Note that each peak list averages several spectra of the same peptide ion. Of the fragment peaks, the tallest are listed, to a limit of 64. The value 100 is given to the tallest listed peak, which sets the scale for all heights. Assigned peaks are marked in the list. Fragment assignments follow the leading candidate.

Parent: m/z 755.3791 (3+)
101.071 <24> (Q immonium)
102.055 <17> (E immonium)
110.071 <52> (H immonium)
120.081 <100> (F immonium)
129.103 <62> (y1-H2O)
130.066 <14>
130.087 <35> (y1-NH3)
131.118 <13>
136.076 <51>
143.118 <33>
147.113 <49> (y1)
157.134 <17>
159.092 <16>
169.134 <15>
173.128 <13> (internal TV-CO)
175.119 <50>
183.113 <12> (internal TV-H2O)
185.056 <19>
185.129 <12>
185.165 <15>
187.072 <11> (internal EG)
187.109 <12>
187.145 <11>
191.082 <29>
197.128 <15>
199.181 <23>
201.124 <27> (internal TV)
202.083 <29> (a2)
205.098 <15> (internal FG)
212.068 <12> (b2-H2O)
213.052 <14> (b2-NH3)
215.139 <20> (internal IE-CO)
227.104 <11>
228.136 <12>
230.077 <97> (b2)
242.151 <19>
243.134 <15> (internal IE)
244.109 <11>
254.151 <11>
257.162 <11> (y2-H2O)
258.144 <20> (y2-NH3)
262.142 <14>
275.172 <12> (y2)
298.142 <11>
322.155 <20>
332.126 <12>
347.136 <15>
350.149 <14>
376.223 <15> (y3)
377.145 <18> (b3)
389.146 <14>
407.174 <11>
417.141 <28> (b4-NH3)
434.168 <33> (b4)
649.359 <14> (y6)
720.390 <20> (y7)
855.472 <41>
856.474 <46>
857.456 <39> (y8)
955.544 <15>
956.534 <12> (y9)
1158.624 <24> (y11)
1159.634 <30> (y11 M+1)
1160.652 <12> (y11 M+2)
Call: DNFGIIEGLM(ox)TTVHATTATQK
ID confidence: very strong, 99%
Modified residues: oxidation on M10
Elemental formula: C97H158N26O34S
Matched intensity: 59%
Taxon: Escherichia coli

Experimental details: The sample was sourced from Escherichia coli. These are HCD spectra.